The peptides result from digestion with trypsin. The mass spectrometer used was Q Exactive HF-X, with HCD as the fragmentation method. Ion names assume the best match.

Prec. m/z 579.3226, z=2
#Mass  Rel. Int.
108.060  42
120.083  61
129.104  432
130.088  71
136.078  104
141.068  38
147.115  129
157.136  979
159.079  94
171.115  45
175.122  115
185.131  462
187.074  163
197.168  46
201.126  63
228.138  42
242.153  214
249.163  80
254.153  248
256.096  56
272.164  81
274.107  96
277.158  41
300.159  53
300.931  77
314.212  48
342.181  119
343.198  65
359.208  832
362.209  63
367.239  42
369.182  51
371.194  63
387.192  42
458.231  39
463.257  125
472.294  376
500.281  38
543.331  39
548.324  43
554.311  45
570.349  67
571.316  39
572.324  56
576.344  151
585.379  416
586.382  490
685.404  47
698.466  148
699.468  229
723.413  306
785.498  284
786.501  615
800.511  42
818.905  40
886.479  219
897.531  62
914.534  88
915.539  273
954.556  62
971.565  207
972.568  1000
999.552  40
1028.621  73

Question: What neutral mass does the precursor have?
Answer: The expression (m/z − 1.00728) × 2 evaluates to 1156.631 Da.

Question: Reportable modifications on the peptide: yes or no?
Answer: No modification to report.

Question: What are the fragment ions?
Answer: y1+ = 147.115, y4+ = 362.209, y5+ = 463.257, y6+ = 576.344, y7+ = 723.413, y8+ = 886.479, y9++ = 500.281, b2+ = 159.079, b3+ = 272.164, y1-H2O+ = 129.104, y1-NH3+ = 130.088, y2-NH3+ = 201.126, b2-H2O+ = 141.068, b3-H2O+ = 254.153, immonium F = 120.083, immonium Y = 136.078

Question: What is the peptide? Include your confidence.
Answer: GTLYFLTGSAK
Match confidence: 0.99
Probably co-isolated: ALGESLLIPSR, charge 2, m/z 578.35; its peaks: y1+ = 175.122, b2+ = 185.131, b3+ = 242.153, y3+ = 359.208, b5+ = 458.231, y4+ = 472.294, b6+ = 571.316, y5+ = 585.379, y6+ = 698.466, y7+ = 785.498, y9+ = 971.565